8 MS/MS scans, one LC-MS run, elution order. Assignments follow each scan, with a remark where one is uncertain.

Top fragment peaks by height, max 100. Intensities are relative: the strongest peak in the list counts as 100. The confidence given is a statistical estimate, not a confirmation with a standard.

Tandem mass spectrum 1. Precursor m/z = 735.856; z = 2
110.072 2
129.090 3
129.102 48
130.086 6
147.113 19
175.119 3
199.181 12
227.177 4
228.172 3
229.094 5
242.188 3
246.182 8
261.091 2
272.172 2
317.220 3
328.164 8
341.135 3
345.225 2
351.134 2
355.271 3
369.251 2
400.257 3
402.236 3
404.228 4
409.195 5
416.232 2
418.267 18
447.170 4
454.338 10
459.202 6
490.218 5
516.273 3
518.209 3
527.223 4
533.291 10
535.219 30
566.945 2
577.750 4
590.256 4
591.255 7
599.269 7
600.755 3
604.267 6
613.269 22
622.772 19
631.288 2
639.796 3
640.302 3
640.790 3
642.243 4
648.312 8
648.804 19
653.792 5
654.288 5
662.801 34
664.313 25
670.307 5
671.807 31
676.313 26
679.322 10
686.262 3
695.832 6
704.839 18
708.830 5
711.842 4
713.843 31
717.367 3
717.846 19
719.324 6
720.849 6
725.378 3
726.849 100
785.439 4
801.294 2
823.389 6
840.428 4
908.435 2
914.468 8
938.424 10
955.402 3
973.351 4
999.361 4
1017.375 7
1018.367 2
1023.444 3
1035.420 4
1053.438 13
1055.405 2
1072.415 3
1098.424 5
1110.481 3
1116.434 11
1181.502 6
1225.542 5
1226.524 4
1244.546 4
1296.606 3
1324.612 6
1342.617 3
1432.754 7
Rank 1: ILKVSEDDDTAVK with a calcium ion in place of two protons (+37.947 Da); the site is not settled, 90%
Ions assigned: 129.102: y1-H2O, 130.086: y1-NH3, 147.113: y1, 199.181: a2, 227.177: b2, 228.172: y2-H2O, 242.188: internal LK, 246.182: y2, 317.220: y3, 355.271: b3, 400.257: y4-H2O, 418.267: y4, 454.338: b4, 516.273: y5-NH3, 518.209: b9-H2O++, 527.223: b9++, 533.291: y5, 577.750: b10++, 604.267: b11-H2O++, 613.269: b11++, 622.772: y11++, 631.288: y6-NH3, 648.312: y6, 653.792: b12-H2O++, 654.288: b12-NH3++, 662.801: b12++, 670.307: y12-H2O++, 679.322: y12++, 726.849: parent-H2O++, 801.294: y7, 823.389: b7, 938.424: b8, 999.361: y9-H2O, 1017.375: y9, 1035.420: b9-H2O, 1053.438: b9, 1098.424: y10-H2O, 1116.434: y10, 1225.542: b11, 1226.524: y11-H2O, 1244.546: y11, 1296.606: a12, 1324.612: b12

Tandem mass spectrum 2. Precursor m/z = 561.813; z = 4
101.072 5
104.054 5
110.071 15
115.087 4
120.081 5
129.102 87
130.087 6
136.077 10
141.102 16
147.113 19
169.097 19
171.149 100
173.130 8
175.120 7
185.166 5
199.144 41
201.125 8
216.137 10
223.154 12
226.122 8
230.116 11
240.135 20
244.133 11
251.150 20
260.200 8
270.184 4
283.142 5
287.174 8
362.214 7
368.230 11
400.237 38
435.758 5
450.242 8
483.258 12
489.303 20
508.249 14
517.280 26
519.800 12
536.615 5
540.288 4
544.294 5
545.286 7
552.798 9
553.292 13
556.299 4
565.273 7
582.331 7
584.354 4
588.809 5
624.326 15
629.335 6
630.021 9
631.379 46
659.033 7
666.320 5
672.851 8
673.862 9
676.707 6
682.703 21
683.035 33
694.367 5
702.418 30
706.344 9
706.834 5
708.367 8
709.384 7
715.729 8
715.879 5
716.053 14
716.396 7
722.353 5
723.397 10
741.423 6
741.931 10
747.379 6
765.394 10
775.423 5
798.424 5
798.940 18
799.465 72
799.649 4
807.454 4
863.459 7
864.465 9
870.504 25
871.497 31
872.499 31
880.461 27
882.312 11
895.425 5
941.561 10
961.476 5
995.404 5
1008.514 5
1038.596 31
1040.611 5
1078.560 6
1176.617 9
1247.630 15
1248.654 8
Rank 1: not identified

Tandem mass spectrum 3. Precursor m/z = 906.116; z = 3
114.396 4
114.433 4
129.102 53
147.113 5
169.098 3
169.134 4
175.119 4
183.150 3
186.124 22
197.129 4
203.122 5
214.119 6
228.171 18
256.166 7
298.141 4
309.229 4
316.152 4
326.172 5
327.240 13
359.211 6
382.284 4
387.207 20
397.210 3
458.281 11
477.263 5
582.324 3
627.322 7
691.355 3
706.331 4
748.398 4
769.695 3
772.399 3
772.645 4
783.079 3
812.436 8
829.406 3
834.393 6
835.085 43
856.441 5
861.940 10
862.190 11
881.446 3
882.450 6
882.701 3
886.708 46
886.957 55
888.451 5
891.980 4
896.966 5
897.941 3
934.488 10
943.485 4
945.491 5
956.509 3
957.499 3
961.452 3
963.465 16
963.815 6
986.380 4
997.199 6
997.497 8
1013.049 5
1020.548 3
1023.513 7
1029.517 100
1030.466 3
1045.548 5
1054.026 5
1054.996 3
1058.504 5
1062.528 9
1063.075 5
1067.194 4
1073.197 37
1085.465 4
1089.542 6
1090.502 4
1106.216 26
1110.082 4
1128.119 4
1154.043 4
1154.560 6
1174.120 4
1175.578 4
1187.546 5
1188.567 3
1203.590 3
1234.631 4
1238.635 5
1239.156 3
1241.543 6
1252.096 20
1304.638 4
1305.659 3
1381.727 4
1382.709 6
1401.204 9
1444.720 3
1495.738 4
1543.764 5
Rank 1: NVPVEAGKEYEVTIEDMGKGGD(-18.01)GIAR, 35% or something else, 65%
Ions assigned: 175.119: y1, 186.124: a2, 214.119: b2, 627.322: y7, 812.436: y9, 943.485: y10, 961.452: y18++, 1054.026: y20++, 1058.504: y11, 1089.542: y21++, 1154.043: y22++, 1187.546: y12, 1203.590: y23++, 1252.096: y24++

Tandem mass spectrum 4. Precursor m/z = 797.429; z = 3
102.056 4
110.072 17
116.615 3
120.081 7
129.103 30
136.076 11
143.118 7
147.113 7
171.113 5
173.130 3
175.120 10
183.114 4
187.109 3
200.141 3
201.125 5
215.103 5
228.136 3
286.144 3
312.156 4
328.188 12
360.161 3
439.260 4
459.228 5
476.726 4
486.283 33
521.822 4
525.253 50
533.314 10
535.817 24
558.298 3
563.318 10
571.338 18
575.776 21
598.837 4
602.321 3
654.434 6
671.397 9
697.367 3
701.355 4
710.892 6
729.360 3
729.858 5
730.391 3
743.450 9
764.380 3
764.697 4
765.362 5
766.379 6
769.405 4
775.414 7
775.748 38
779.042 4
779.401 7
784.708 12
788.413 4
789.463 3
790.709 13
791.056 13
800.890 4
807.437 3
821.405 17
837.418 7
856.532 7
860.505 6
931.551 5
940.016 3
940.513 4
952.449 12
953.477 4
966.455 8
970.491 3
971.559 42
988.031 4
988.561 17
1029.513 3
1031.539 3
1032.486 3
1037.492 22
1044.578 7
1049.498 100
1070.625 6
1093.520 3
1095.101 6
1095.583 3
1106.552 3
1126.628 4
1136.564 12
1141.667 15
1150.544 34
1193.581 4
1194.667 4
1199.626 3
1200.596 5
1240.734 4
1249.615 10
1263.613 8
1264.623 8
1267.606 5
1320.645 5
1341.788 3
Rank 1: AGIKYPLIDVAVTPMGN(-17.03)GAGHAVR, 65% or something else, 35%
Ions assigned: 110.072: imm H, 136.076: imm Y, 143.118: internal GI-CO, 171.113: internal GI, 173.130: internal VT-CO, 175.120: y1, 183.114: internal VT-H2O, 187.109: internal DV-CO, 201.125: internal VT, 215.103: internal DV, 328.188: internal IDV, 439.260: internal PLID, 476.726: y10++, 486.283: b9++, 525.253: y11++, 533.314: b5, 535.817: b10++, 571.338: b11++, 575.776: y12++, 671.397: b13++, 701.355: y15-H2O++, 743.450: b7, 764.380: y8, 821.405: y9, 856.532: b8, 952.449: y10, 971.559: b9, 1049.498: y11, 1070.625: b10, 1141.667: b11, 1150.544: y12, 1240.734: b12, 1249.615: y13, 1320.645: y14, 1341.788: b13

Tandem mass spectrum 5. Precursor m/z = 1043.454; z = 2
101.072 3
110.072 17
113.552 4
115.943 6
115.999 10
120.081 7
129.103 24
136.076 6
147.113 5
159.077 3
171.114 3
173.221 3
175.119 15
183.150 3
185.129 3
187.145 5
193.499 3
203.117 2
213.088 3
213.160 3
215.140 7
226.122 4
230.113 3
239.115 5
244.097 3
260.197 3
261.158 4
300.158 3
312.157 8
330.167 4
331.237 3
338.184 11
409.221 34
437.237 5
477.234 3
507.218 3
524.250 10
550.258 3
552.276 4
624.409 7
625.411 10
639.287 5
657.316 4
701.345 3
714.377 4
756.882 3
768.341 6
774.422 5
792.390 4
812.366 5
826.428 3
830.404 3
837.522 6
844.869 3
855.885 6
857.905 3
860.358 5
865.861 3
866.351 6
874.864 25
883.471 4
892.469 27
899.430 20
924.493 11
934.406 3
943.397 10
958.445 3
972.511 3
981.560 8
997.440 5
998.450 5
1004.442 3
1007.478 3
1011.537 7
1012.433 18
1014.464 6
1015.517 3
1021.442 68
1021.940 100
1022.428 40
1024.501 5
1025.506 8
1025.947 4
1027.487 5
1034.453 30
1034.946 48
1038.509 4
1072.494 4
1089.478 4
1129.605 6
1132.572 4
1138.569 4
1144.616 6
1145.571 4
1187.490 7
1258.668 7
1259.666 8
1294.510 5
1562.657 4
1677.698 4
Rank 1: TVHPPLEEMDFVEDYAR and a calcium ion in place of two protons (+37.947 Da), position not fixed by the fragments, 90%
Ions assigned: 110.072: imm H, 120.081: imm F, 136.076: imm Y, 175.119: y1, 338.184: b3, 409.221: y3, 507.218: y4-NH3, 524.250: y4, 812.366: b7, 865.861: y14-H2O++, 866.351: y14-NH3++, 874.864: y14++, 899.430: y7, 943.397: y15++, 997.440: y8-NH3, 998.450: y8-NH3 iso1, 1014.464: y8, 1034.453: parent-H2O++, 1034.946: parent-NH3++, 1187.490: b10, 1562.657: b13, 1677.698: b14

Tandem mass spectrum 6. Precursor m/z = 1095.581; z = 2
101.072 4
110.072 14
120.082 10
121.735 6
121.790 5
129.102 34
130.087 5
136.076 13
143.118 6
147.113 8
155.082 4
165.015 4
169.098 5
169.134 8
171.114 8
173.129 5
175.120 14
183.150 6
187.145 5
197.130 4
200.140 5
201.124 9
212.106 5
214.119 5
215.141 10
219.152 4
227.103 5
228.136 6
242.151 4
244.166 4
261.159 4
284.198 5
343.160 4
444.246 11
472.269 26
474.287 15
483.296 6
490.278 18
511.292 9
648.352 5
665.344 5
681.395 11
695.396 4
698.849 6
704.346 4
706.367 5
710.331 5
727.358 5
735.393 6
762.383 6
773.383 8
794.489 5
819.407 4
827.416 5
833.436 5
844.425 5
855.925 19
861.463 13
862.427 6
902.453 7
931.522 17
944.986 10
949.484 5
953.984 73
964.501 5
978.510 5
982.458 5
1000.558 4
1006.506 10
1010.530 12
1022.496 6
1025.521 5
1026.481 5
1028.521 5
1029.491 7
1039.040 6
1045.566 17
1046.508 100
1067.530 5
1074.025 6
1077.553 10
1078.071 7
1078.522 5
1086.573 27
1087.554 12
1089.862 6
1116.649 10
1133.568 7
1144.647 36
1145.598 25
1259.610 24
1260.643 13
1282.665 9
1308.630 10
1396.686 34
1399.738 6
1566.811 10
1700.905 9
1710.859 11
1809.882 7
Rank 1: LGLPVGSGIHNVPSAWDW(+15.99)LR, 55% or LGLPVGSGIHNVPSAW(+15.99)DWLR, 15% or something else, 30%
These differ only in where the modification sits.
Ions assigned for the leading candidate: 110.072: imm H, 143.118: a2, 169.134: internal PV-CO, 171.114: b2, 175.120: y1, 197.130: internal PV, 214.119: internal NV, 284.198: b3, 472.269: y3-H2O, 490.278: y3, 511.292: internal PVGSGI, 681.395: b8, 698.849: y11++, 773.383: y5-H2O, 794.489: b9, 827.416: y14++, 844.425: y6-H2O, 855.925: y15++, 862.427: y6, 944.986: y17-H2O++, 953.984: y17++, 1010.530: y18++, 1029.491: y8-NH3, 1039.040: y19++, 1045.566: b11, 1046.508: y8, 1086.573: parent-H2O++, 1144.647: b12, 1145.598: y9, 1259.610: y10, 1396.686: y11, 1566.811: y13, 1700.905: b17, 1710.859: y15, 1809.882: y16

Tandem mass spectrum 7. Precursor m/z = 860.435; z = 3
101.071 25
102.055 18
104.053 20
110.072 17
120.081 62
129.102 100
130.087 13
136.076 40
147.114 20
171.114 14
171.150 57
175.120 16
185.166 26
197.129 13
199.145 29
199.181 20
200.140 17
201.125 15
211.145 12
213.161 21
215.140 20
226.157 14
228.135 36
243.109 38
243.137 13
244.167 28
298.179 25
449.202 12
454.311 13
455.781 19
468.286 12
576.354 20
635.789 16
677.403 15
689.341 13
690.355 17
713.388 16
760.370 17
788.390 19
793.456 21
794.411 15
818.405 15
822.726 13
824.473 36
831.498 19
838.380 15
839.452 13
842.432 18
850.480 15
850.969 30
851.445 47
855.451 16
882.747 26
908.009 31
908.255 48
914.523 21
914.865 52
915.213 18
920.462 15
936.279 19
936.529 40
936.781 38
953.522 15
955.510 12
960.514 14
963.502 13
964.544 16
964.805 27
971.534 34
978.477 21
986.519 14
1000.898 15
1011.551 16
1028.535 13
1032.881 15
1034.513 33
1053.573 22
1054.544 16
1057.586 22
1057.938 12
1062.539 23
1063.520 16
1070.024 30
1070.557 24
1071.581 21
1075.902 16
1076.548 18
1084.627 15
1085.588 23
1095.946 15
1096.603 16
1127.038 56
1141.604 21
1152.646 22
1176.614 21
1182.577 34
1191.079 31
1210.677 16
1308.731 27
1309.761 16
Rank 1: VVQNAIDDMVFAVEEGKEIPLPK with a potassium ion in place of a proton (+37.956 Da) (unlocalised), 40% or something else, 60%
Ions assigned: 101.071: imm Q, 102.055: imm E, 104.053: imm M, 120.081: imm F, 129.102: y1-H2O, 130.087: y1-NH3, 147.114: y1, 171.150: a2, 199.145: b2, 226.157: y2-H2O, 244.167: y2, 454.311: y4, 920.462: y16++, 1034.513: y18++, 1063.520: b19++, 1070.024: y19++, 1127.038: y20++, 1182.577: y21-NH3++, 1191.079: y21++, 1309.761: y12

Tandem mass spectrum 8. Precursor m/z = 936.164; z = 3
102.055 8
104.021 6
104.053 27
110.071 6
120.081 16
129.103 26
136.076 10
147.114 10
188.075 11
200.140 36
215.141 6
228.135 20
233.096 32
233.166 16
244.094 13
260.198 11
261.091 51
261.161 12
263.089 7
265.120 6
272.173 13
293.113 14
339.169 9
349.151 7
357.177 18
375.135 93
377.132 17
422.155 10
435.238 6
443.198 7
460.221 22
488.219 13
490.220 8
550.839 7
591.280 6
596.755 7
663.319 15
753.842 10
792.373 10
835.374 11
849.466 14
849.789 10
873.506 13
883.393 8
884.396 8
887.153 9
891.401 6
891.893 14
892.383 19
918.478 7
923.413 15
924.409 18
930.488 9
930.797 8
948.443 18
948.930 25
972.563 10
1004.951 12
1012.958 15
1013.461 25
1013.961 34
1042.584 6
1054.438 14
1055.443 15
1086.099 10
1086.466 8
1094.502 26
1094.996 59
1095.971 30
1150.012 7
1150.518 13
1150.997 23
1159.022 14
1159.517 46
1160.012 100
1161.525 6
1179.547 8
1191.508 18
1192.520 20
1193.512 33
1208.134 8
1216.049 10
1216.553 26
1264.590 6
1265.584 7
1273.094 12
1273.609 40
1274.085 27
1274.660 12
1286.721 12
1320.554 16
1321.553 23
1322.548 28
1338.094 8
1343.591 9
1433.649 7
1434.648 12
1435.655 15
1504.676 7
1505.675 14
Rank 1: FLMDESKDVNIN(+0.98)IGEKVSVLNAEIK, 80% or something else, 20%
Ions assigned: 102.055: imm E, 104.053: imm M, 120.081: imm F, 129.103: y1-H2O, 147.114: y1, 233.166: a2, 260.198: y2, 261.161: b2, 550.839: y10++, 873.506: y8, 930.488: parent-NH3+++, 972.563: y9, 1042.584: y19++, 1086.099: y20++, 1161.525: b10-H2O, 1179.547: b10, 1208.134: y22++, 1286.721: y12

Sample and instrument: The study's record names Nitratidesulfovibrio vulgaris str. Hildenborough and Methanococcus maripaludis S2. Sample details: treatment: monoculture; material: whole cells; medium: CCMA medium, anaerobic, 37 °C; time: stationary phase. Protease used: trypsin. Instrument used: Orbitrap Exploris 480. Fragmentation used: HCD.